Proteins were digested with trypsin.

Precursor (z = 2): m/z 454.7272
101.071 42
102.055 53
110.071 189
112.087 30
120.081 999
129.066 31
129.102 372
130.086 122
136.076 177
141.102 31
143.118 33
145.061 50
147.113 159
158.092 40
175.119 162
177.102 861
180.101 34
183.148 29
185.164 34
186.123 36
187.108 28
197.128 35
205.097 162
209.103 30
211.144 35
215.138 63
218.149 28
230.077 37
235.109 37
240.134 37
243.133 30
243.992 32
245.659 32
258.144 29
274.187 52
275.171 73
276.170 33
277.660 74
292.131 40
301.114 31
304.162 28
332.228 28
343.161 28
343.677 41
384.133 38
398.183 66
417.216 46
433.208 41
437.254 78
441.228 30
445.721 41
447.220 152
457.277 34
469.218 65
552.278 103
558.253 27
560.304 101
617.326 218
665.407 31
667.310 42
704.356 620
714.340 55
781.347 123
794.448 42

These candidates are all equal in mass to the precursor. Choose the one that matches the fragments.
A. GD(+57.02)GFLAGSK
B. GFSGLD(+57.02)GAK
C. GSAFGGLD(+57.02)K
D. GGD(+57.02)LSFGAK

Answer: B, GFSGLD(+57.02)GAK. Matched ions (b and y): 2 for A, 9 for B, 2 for C and 3 for D.

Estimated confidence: very likely
Peak identities: [(101.071, "internal GA-CO"), (120.081, "immonium F"), (129.066, "internal GA"), (129.102, "y1-H2O"), (130.086, "y1-NH3"), (145.061, "internal SG"), (147.113, "y1"), (177.102, "a2"), (205.097, "b2"), (218.149, "y2"), (230.077, "internal D(+57.02)G"), (235.109, "internal FS"), (258.144, "y3-NH3"), (275.171, "y3"), (292.131, "b3"), (301.114, "internal D(+57.02)GA"), (343.161, "internal GLD(+57.02)"), (343.677, "y7-H2O²⁺"), (417.216, "y8-H2O²⁺"), (445.721, "prec-H2O²⁺"), (447.220, "y4"), (560.304, "y5"), (617.326, "y6"), (704.356, "y7")]